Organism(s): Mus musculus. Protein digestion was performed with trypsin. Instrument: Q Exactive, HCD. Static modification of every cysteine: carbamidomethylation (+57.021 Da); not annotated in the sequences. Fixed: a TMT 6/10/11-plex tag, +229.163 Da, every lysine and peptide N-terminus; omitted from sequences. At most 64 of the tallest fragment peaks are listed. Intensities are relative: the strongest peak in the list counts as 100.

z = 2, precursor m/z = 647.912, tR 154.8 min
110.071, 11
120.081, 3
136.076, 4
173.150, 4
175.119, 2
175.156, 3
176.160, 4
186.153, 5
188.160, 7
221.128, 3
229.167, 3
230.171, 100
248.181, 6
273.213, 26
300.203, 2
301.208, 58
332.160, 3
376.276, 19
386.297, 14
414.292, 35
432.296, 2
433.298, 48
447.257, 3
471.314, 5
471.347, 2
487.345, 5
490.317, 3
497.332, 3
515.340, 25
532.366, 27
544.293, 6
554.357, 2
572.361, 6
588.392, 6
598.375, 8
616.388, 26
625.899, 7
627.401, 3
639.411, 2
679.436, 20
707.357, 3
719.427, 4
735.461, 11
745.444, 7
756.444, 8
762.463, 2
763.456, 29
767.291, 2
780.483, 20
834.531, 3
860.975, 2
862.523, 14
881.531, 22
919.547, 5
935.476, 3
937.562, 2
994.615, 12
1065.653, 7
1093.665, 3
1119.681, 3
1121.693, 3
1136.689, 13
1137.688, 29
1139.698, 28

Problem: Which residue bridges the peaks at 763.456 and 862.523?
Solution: The spacing comes out at 99.067. That corresponds to valine (V), residue mass 99.068.

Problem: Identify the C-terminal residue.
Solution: K, lysine.

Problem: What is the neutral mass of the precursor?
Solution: 1293.809 Da; that is (m/z − 1.00728) times 2.

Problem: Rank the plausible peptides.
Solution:
#1 ALTTFVGK	confident, 99%

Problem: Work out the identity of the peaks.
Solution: F immonium at 120.08, tag ion at 230.17, a1 at 273.21, b1 at 301.21, y1 at 376.28, a2 at 386.30, b2 at 414.29, y2 at 433.30, a3 at 487.35, b3-18 at 497.33, b3 at 515.34, y3 at 532.37, a4 at 588.39, b4-18 at 598.38, b4 at 616.39, y4 at 679.44, a5 at 735.46, b5-18 at 745.44, b5 at 763.46, y5 at 780.48, a6 at 834.53, b6 at 862.52, y6 at 881.53, b7 at 919.55, y7 at 994.62